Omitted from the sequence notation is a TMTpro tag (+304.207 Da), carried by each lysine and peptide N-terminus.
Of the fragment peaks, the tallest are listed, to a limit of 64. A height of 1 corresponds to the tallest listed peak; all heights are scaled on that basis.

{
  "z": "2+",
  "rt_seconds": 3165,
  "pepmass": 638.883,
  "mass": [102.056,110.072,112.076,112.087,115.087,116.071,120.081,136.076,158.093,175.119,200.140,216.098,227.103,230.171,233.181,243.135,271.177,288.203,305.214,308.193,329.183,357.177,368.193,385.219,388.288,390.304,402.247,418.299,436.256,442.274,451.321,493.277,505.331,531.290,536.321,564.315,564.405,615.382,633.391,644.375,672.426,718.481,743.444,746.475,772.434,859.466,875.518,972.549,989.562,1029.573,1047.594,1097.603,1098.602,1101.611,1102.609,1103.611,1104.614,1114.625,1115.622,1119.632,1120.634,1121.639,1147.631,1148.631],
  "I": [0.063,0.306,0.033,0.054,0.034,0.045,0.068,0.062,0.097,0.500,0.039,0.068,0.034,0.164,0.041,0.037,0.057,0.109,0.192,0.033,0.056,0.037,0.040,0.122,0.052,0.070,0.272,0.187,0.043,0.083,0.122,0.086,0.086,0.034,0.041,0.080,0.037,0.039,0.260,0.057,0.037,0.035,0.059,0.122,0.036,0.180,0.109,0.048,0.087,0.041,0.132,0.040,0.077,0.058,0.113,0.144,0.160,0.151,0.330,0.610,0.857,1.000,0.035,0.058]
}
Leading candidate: LSQLENLR
Probability: 99%
Modified residues: only the fixed ones; Monoisotopic mass: 1275.7471 Da; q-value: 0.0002; Species: Mus musculus; Neutral mass: 1275.751 Da; Order not shown by the fragments: none
Marked peaks:
ion	m/z
y1	175.119
y2	288.203
y3	402.247
y4	531.290
y5	644.375
y6	772.434
y7	859.466
b1	418.299
b2	505.331
b3	633.391
b4	746.475
b5	875.518
b6	989.562
y1-17	158.093
y2-17	271.177
y3-17	385.219
b3-18	615.382
a1	390.304
a4	718.481
int. SQL	329.183
int. LEN	357.177
imm E	102.056
imm R-17	112.087
whole tag	305.214

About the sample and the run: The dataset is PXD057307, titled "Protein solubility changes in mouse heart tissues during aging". Organism(s): Mus musculus. The sample: material: heart tissue; fraction: 40. The proteins underwent trypsin digestion. Fragmentation was carried out by HCD, with Q Exactive HF as the instrument.